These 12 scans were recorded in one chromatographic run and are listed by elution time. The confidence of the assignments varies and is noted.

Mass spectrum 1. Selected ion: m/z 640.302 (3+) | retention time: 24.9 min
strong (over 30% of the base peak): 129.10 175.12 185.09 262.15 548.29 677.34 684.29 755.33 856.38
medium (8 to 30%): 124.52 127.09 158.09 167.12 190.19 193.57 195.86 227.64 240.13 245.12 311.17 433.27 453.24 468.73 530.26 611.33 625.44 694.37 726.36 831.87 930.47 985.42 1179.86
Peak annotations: 175.12 (y1); 262.15 (y2); 684.29 (y6); 755.33 (y7); 856.38 (y8); 985.42 (y9); 433.27 (b3); 548.29 (b4); 677.34 (b5); 158.09 (y1-NH3); 245.12 (y2-NH3)
Ranking:
1. [+26.0157]-RLHDEKEETAGSYDSR, 90%

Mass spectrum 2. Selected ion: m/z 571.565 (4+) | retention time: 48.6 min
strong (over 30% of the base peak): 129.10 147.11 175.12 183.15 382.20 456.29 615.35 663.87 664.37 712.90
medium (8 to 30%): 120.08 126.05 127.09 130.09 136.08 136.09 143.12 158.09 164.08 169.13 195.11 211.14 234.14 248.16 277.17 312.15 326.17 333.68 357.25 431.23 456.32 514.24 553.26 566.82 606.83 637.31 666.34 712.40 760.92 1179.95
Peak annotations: 175.12 (y1); 566.82 (y10++); 615.35 (y11++); 663.87 (y12++); 712.40 (y13++); 760.92 (y14++); 211.14 (b2); 326.17 (b3); 666.34 (b6); 333.68 (b6++); 382.20 (b7++); 158.09 (y1-NH3); 606.83 (y11-NH3++); 183.15 (a2); 195.11 (int PP); 664.37 (y12++ 13C); 712.90 (y13++ 13C)
Ranking:
1. [+26.0157]-ALDDKPPPPPPPVGNRPSIHR, 30%

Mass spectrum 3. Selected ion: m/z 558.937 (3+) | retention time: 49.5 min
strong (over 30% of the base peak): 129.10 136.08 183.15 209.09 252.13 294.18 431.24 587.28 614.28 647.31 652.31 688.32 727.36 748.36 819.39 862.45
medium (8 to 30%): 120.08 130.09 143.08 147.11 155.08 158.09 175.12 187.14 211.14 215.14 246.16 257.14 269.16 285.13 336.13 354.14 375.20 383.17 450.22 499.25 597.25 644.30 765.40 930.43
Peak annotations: 147.11 (y1); 294.18 (y2); 431.24 (y3); 647.31 (y5); 748.36 (y6); 819.39 (y7); 269.16 (b2); 499.25 (b4); 614.28 (b5); 727.36 (b6); 129.10 (y1-H2O); 130.09 (y1-NH3); 930.43 (y8-H2O); 644.30 (y11-H2O++); 252.13 (b2-NH3); 597.25 (b5-NH3); 257.14 (int HF-CO); 285.13 (int HF); 336.13 (int SEH-H2O); 354.14 (int SEH); 120.08 (imm(F))
Ranking:
1. [+26.0157]-NKTEDLEATSEHFK, 85%

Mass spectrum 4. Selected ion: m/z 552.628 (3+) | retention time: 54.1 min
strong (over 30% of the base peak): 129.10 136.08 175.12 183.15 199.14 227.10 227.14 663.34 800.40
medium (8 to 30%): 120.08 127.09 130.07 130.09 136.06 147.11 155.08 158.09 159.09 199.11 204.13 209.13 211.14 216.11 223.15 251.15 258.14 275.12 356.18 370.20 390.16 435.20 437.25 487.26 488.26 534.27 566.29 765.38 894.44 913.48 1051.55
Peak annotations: 175.12 (y1); 437.25 (y3); 566.29 (y4); 663.34 (y5); 800.40 (y6); 913.48 (y7); 227.14 (b2); 356.18 (b3); 158.09 (y1-NH3); 209.13 (b2-H2O); 488.26 (b8-H2O++); 199.14 (a2); 199.11 (int PE-CO); 223.15 (int IH-CO); 227.10 (int PE); 251.15 (int IH); 275.12 (int HH); 390.16 (int PEY); 136.08 (imm(Y))
Ranking:
1. [+26.0157]-LSEIHHLHPEYVR, 90%

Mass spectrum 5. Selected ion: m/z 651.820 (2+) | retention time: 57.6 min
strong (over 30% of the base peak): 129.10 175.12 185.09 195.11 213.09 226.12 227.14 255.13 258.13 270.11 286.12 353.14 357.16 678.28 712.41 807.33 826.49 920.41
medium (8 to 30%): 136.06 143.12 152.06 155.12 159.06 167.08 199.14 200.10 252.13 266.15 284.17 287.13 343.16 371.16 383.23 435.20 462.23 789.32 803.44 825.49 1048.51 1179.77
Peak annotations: 175.12 (y1); 435.20 (y3); 678.28 (y5); 807.33 (y6); 920.41 (y7); 1048.51 (y8); 255.13 (b2); 383.23 (b3); 287.13 (y2-NH3); 789.32 (y6-H2O); 227.14 (a2)
Ranking:
1. [+26.0157]-IDKLEQDMER, 90%

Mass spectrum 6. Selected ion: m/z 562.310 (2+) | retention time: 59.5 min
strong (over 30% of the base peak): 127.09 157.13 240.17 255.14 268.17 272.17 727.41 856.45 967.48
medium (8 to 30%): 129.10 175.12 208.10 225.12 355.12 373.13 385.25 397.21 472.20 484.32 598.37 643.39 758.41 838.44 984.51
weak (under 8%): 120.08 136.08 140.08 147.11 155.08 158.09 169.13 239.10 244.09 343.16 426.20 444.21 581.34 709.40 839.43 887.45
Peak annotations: 175.12 (y1); 272.17 (y2); 385.25 (y3); 484.32 (y4); 598.37 (y5); 727.41 (y6); 856.45 (y7); 984.51 (y8); 268.17 (b2); 397.21 (b3); 158.09 (y1-NH3); 255.14 (y2-NH3); 581.34 (y5-NH3); 709.40 (y6-H2O); 838.44 (y7-H2O); 839.43 (y7-NH3); 967.48 (y8-NH3); 240.17 (a2); 244.09 (int EN); 343.16 (int ENV); 355.12 (int EEN-H2O); 373.13 (int EEN); 472.20 (int EENV)
Ranking:
1. [+26.0157]-IQEENVIPR, 85%

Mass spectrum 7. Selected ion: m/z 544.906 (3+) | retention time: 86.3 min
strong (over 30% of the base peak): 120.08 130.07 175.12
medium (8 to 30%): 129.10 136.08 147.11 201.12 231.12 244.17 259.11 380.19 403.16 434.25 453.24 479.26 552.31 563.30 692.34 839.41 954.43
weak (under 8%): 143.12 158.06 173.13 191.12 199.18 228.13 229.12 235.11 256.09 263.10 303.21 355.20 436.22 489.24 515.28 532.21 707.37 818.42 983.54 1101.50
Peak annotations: 175.12 (y1); 303.21 (y2); 434.25 (y3); 563.30 (y4); 692.34 (y5); 839.41 (y6); 954.43 (y7); 1101.50 (y8); 158.06 (b1); 259.11 (b2); 403.16 (b4); 532.21 (b5); 130.07 (a1); 231.12 (a2); 235.11 (int FD-CO); 263.10 (int FD); 120.08 (imm(F))
Ranking:
1. [+26.0157]-MTGSEFDFEEMKR, 85%

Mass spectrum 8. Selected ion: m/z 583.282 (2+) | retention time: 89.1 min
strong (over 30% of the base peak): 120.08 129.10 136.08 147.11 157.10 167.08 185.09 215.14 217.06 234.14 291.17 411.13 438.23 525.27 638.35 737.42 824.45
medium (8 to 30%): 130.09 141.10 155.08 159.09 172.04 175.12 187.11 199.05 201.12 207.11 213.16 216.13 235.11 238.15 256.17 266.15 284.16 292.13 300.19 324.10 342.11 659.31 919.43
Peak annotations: 147.11 (y1); 234.14 (y2); 291.17 (y3); 438.23 (y4); 525.27 (y5); 638.35 (y6); 737.42 (y7); 824.45 (y8); 342.11 (b3); 129.10 (y1-H2O); 130.09 (y1-NH3); 216.13 (y2-H2O); 324.10 (b3-H2O); 411.13 (b4-H2O); 217.06 (a2); 157.10 (int PS-CO); 167.08 (int PS-H2O); 185.09 (int PS); 187.11 (int SV); 201.12 (int IS); 207.11 (int SF-CO); 213.16 (int VI); 235.11 (int SF); 266.15 (int PSV-H2O); 284.16 (int PSV); 292.13 (int SFG); 300.19 (int SVI); 120.08 (imm(F))
Ranking:
1. C[+39.9949]TPSVISFGSK, 70%

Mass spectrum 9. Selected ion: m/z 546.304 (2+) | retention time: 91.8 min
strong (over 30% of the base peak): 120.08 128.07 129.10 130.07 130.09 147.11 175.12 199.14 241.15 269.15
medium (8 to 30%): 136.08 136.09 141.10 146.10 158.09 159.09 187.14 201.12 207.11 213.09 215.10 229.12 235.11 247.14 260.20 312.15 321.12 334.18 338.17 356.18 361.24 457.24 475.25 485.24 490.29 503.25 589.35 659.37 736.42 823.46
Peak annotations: 147.11 (y1); 260.20 (y2); 361.24 (y3); 490.29 (y4); 589.35 (y5); 736.42 (y6); 823.46 (y7); 269.15 (b2); 356.18 (b3); 503.25 (b4); 129.10 (y1-H2O); 130.09 (y1-NH3); 338.17 (b3-H2O); 485.24 (b4-H2O); 241.15 (a2); 475.25 (a4); 201.12 (int VE-CO); 207.11 (int SF-CO); 229.12 (int VE); 235.11 (int SF); 247.14 (int FV); 334.18 (int SFV); 120.08 (imm(F))
Ranking:
1. [+26.0157]-IESFVETLK, 90%

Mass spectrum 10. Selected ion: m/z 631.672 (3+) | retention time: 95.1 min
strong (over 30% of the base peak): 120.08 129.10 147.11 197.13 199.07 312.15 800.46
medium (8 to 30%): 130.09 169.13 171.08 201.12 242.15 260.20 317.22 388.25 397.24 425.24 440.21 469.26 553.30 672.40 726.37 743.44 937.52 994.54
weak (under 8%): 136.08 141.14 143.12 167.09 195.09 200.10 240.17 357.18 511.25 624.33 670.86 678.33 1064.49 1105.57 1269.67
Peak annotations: 147.11 (y1); 260.20 (y2); 317.22 (y3); 388.25 (y4); 672.40 (y7); 743.44 (y8); 800.46 (y9); 937.52 (y10); 469.26 (y10++); 994.54 (y11); 1269.67 (y13); 670.86 (y14++); 197.13 (b2); 312.15 (b3); 425.24 (b4); 553.30 (b5); 624.33 (b6); 129.10 (y1-H2O); 130.09 (y1-NH3); 1105.57 (y12-NH3); 726.37 (y15-NH3++); 169.13 (a2); 397.24 (a4); 167.09 (int GH-CO); 195.09 (int GH); 200.10 (int QA); 242.15 (int LQ); 357.18 (int DLQ); 120.08 (imm(F))
Ranking:
1. [+26.0157]-IGDLQAFQGHGAGNLAGLK, 90%

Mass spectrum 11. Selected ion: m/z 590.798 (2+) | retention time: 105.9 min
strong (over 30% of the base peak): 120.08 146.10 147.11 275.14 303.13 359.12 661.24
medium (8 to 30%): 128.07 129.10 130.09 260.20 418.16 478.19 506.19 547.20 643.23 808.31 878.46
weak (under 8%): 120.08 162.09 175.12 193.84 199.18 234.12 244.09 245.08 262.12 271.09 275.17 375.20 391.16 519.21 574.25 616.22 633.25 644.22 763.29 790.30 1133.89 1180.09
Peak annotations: 147.11 (y1); 260.20 (y2); 878.46 (y7); 303.13 (b2); 418.16 (b3); 547.20 (b4); 661.24 (b5); 808.31 (b6); 129.10 (y1-H2O); 130.09 (y1-NH3); 643.23 (b5-H2O); 644.22 (b5-NH3); 790.30 (b6-H2O); 146.10 (a1); 275.14 (a2); 519.21 (a4); 633.25 (a5); 234.12 (int NF-CO); 244.09 (int EN); 245.08 (int ED); 262.12 (int NF); 359.12 (int DEN); 375.20 (int NFI); 391.16 (int ENF); 506.19 (int DENF); 120.08 (imm(F))
Ranking:
1. [+26.0157]-FEDENFILK, 90%

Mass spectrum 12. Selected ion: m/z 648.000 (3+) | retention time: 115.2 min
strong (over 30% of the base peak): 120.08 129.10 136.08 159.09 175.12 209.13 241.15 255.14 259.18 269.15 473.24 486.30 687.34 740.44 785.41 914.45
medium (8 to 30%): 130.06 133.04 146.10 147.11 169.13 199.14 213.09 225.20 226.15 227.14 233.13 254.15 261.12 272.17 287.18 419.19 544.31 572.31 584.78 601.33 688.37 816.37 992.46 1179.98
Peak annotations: 175.12 (y1); 272.17 (y2); 486.30 (y4); 601.33 (y5); 688.37 (y6); 785.41 (y7); 914.45 (y8); 269.15 (b2); 473.24 (b4); 572.31 (b5); 687.34 (b6); 816.37 (b7); 255.14 (y2-NH3); 241.15 (a2); 544.31 (a5); 419.19 (int FGVD); 120.08 (imm(F))
Ranking:
1. [+26.0157]-IEFGVDEVIEPSDTLPR, 90%

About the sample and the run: This one is from Homo sapiens. Recorded for this sample: strain: OCI-AML5; material: cells. Enzymatic digestion was performed using trypsin. Precursors were fragmented using HCD; instrument: Q Exactive HF.